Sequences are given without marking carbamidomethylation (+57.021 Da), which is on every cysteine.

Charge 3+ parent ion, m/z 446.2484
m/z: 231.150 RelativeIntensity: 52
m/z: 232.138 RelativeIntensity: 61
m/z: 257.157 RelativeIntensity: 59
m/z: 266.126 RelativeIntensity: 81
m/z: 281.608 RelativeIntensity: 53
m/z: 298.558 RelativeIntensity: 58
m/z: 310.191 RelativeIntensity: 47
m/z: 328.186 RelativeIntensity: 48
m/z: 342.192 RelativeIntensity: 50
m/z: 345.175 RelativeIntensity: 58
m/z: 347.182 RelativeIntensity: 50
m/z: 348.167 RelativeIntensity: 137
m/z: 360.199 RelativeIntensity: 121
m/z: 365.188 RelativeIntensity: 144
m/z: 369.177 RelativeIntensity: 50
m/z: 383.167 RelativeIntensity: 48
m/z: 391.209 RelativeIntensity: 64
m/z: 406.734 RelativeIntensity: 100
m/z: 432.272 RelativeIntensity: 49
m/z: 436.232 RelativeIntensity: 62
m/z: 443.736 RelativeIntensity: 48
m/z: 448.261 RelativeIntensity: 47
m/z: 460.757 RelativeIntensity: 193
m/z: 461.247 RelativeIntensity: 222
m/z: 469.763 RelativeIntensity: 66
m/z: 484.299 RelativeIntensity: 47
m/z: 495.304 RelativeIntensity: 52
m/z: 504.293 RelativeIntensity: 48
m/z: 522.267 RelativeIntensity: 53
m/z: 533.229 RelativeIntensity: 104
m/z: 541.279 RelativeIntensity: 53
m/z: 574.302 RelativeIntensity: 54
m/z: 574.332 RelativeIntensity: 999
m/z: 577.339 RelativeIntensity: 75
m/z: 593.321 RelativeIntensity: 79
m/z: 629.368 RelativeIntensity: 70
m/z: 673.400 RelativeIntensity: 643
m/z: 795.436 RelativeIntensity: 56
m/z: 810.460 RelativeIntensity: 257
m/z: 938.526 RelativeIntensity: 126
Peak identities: 360.199: y3 +NAR | 461.247: y4 +T | 574.332: y5 +L | 673.400: y6 +V | 810.460: y7 +H | 938.526: y8 +Q | 469.763: y8^2 | 342.192: y3-18 | 460.757: y8-18^2 | 266.126: int QH | 328.186: int DLV
Proposed peptide: ADLVQHVLTNAR - 99%
PTMs: none
Calculated mass: 1335.7259 Da
Explained intensity: 60%
Backbone bonds with an ion: 6 of 11
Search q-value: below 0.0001
From protein: UvrABC system protein C (uvrC, Q9A4F3)
Location: 377-388
Measured neutral mass: 1335.723 Da

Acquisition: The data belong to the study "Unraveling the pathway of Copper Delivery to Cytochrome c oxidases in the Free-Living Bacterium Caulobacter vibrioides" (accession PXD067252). The sample was sourced from Caulobacter vibrioides NA1000. The sample: strain: NA1000; material: whole cells. Protein cleavage by trypsin. The mass spectrometer used for acquisition was timsTOF Pro.